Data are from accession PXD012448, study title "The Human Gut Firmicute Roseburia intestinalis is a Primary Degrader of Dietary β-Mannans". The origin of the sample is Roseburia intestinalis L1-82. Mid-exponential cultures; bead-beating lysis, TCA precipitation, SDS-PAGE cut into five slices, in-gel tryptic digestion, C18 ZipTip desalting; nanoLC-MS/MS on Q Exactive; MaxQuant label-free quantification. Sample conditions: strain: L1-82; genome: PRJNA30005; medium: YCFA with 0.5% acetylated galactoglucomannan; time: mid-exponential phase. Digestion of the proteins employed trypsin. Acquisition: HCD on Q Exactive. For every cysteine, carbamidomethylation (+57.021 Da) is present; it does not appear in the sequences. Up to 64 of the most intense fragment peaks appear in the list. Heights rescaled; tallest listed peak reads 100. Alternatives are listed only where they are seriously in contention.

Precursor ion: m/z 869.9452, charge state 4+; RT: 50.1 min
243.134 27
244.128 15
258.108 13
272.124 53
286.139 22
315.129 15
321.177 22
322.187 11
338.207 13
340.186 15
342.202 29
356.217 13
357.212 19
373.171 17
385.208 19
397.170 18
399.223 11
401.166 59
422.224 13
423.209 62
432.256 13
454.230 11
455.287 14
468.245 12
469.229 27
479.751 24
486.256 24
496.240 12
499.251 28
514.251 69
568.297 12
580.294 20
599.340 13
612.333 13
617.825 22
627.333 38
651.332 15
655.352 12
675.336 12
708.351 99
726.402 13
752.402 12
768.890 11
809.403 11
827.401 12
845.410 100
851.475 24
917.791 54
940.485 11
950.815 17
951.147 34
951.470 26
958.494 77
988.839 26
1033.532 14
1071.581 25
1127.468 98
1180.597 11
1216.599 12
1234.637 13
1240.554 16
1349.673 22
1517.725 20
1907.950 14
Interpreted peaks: 321.177 y3+, 422.224 y4+, 580.294 y6+, 651.332 y7+, 708.351 y8+, 845.410 y9+, 423.209 y9++, 958.494 y10+, 479.751 y10++, 1071.581 y11+, 1234.637 y12+, 617.825 y12++, 1349.673 y13+, 675.336 y13++, 917.791 y26+++, 950.815 y27+++, 272.124 b3+, 401.166 b4+, 514.251 b5+, 627.333 b6+, 726.402 b7+, 827.401 y9-H2O+, 940.485 y10-H2O+, 496.240 b5-H2O+, 244.128 a3+, 373.171 a4+, 486.256 a5+, 599.340 a6+, 243.134 internal EL, 286.139 internal GDI, 338.207 internal ELL-H2O, 342.202 internal VEL, 356.217 internal ELL, 385.208 internal LVGD, 455.287 internal VELL, 951.147 y27+++ M+1
Top hit: GDVELLVGDINRPVVYSDSVDYIIHGASATSSK [0.90]
Precursor error: +1.3 ppm
Explained intensity: 68%
Measured neutral mass: 3475.752 Da
Stretches of unproven order: G1-V3, G8-V20, S28-A29, S31-K33